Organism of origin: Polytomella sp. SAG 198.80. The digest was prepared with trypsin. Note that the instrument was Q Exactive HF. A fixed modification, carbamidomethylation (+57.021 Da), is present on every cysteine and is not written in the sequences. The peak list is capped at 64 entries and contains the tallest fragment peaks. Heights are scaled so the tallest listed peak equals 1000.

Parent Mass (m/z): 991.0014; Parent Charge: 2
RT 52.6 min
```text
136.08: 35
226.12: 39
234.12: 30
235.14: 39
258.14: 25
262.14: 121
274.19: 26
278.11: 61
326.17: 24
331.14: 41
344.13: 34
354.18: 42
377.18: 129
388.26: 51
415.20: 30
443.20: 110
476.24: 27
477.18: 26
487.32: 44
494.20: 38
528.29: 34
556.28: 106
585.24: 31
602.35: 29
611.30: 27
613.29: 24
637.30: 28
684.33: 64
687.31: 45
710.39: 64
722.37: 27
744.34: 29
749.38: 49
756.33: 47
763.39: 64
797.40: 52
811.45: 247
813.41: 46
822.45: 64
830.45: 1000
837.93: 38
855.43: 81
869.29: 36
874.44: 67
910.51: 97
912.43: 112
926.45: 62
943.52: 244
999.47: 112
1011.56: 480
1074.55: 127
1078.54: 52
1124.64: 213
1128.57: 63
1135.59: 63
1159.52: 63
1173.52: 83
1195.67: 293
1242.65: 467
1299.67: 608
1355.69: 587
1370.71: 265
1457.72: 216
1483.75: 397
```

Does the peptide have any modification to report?
No modifications to list.

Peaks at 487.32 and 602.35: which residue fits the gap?
The gap is 115.03, which matches aspartate (D), residue mass 115.03.

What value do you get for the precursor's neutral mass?
Mass (neutral) 1979.988 Da, computed as (m/z − 1.00728) × 2.

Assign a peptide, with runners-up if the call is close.
VYNFSAGPAMLPMDVLQK (confidence 99%)

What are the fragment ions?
{"y7": 830.45, "y12": 1299.67, "y11": 1242.65, "y13": 1370.71, "y8": 943.52, "b3": 377.18, "y9": 1074.55, "internal-PMDV": 443.20, "internal-PMDVL": 556.28, "internal-PMDVLQ": 684.33, "y10-17": 1128.57, "internal-YN": 278.11, "y3": 388.26, "y7-17": 813.41, "y4": 487.32, "internal-AGP": 226.12, "a2": 235.14, "immonium Y": 136.08, "internal-PMD": 344.13, "y5": 602.35, "y2-17": 258.14}
Probably mixed in: GILGFTDEQVVSSDFTTCSYSSIVDSR (3+, m/z 990.79): y4 476.24, y7 763.39, y8 926.45, y10 1173.52